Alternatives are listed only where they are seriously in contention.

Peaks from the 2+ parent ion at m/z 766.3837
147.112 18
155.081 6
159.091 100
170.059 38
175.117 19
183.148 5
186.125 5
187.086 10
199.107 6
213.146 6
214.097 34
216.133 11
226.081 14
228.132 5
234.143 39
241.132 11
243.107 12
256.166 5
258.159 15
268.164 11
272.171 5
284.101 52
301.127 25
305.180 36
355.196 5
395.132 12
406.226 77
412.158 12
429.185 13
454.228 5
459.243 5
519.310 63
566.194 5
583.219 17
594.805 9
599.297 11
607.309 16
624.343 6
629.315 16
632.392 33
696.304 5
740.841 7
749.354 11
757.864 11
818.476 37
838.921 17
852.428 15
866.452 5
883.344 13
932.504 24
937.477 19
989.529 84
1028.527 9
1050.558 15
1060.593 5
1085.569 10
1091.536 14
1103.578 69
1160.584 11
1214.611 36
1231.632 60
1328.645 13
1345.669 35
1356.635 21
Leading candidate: WNQNGNWLLTASK
Confidence in the match: 99%
Modified residues: none
Mass error: -3.3 ppm
Intensity explained: 68%
Cleavages seen: 12 of 12
Annotation:
147.11: y(1)
234.14: y(2)
305.18: y(3)
406.23: y(4)
519.31: y(5)
632.39: y(6)
818.48: y(7)
932.50: y(8)
989.53: y(9)
1103.58: y(10)
1231.63: y(11)
1345.67: y(12)
301.13: b(2)
429.19: b(3)
216.13: y(2)-18
1085.57: y(10)-18
1214.61: y(11)-17
607.31: y(11)-18^2+
1328.65: y(12)-17
284.10: b(2)-17
412.16: b(3)-17
583.22: b(5)-17
883.34: b(7)-17
757.86: precursor-17^2+
243.11: int(NQ)
159.09: imm W

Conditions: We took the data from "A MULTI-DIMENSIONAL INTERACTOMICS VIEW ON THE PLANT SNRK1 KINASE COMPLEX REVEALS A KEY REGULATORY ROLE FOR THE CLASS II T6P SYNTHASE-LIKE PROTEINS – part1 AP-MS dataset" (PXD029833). Taxonomy: Arabidopsis thaliana. Digestion was done with trypsin.